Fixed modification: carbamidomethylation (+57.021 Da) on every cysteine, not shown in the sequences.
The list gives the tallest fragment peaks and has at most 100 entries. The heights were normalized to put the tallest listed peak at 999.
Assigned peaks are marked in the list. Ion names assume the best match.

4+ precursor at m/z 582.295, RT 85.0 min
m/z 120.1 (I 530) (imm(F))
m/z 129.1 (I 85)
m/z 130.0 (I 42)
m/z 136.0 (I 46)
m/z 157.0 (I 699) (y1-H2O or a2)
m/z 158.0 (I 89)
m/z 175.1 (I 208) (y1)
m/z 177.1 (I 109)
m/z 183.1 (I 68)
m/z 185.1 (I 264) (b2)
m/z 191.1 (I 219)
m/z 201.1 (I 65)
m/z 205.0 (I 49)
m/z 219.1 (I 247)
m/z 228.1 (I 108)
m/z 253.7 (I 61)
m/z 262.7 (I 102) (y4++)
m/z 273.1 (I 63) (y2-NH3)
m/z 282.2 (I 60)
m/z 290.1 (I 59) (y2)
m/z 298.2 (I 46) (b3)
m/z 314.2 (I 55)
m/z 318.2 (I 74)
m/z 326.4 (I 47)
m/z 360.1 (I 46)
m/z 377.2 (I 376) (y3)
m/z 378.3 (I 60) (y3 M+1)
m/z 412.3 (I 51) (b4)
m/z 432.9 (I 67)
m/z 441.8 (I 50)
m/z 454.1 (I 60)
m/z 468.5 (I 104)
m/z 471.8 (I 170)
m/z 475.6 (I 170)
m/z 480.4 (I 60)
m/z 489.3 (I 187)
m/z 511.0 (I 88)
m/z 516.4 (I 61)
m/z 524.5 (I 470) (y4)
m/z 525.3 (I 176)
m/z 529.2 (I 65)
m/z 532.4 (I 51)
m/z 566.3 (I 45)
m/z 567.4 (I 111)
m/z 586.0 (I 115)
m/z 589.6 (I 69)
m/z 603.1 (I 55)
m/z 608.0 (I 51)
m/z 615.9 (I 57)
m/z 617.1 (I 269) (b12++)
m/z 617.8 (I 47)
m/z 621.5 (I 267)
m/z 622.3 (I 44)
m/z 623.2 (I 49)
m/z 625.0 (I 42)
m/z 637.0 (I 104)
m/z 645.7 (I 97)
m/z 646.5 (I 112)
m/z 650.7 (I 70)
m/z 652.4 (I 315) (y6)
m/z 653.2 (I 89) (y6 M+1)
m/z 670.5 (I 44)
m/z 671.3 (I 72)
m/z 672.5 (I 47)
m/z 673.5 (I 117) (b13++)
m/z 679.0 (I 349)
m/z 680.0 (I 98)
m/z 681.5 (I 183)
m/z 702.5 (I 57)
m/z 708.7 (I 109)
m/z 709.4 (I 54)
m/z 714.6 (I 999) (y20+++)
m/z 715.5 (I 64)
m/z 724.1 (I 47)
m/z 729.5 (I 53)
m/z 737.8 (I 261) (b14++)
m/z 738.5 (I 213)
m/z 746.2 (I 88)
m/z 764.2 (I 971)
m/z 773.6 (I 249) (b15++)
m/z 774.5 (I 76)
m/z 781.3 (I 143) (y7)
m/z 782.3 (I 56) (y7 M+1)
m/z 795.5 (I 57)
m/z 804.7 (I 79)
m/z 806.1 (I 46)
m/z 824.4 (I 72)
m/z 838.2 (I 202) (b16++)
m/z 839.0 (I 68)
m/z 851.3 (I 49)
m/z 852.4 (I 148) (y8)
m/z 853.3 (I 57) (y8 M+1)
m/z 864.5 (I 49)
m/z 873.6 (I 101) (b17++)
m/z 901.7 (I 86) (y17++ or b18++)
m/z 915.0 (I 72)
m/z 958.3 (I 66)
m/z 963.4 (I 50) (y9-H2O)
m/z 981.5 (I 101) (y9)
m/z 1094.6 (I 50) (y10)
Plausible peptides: {"ALLNLGHTFGHALEAEAGFSDR": "firm"}
Modified residues: none; Bonds covered: 13 of 21; Observed mass: 2325.151 Da; Residues whose order the peaks leave open: A1-L2, L5-A12

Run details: Species listed for the study: Rhizobium sp. Leaf68 and Sphingomonas sp. Leaf257. Cell pellets lysed in urea with sonication, reduced, alkylated, trypsin digested, C18 desalted; analysed by nanoUPLC on Orbitrap Fusion Tribrid, 3% ACN/0.1% FA resolubilization. The peptides result from digestion with trypsin. Fragment spectra were generated by HCD and measured on Orbitrap Fusion. Fragment m/z values are accurate only to about 0.5.